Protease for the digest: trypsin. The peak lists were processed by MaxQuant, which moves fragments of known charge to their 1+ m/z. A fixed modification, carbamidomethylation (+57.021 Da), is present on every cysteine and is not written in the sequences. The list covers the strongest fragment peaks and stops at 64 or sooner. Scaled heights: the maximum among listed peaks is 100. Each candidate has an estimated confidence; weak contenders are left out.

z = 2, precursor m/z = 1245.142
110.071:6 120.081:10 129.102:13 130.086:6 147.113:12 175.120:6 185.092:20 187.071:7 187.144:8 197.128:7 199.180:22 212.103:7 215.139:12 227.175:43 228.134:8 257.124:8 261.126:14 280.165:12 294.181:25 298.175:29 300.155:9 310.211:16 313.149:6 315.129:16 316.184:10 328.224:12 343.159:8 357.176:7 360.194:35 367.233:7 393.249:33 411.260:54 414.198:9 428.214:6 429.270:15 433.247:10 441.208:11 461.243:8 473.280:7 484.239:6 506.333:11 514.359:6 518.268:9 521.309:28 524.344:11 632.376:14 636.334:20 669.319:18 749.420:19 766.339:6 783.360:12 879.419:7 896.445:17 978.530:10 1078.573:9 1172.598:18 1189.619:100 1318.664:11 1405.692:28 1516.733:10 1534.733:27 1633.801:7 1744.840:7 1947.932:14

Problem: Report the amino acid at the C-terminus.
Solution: Lysine, symbol K.

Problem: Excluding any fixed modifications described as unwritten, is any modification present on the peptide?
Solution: None.

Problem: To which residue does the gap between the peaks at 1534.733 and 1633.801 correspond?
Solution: That is a gap of 99.068, so it matches valine (V) (residue mass 99.068).

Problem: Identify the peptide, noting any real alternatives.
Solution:
  LLTTIGEQVESEPNTQLDNIFK, 0.99

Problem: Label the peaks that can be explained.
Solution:
1189.619 y10
411.260 b4-H2O
227.175 b2
298.175 internal-LTT-H2O
521.309 y4
1405.692 y12
1534.733 y13
294.181 y2
199.180 a2
636.334 y5
749.420 y6
669.319 internal-PNTQLD
1172.598 y10-NH3
315.129 internal-GEQ
310.211 b3-H2O
429.270 b4
1947.932 y17
129.102 y1-H2O
328.224 b3
147.113 y1
215.139 internal-LT
441.208 internal-PNTQ
1318.664 y11
524.344 b5-H2O
978.530 y8
316.184 internal-LTT
120.081 Imm-F
1516.733 y13-H2O
300.155 internal-IGE
414.198 internal-GEQV
187.144 internal-LT-CO
228.134 internal-QV
343.159 internal-LDN
1744.840 y15-NH3
197.128 internal-LT-H2O
357.176 internal-EQV
212.103 internal-PN
1633.801 y14
187.071 internal-GE
428.214 internal-IGEQ
313.149 internal-PNT
130.086 y1-NH3

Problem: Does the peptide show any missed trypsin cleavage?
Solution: No, none.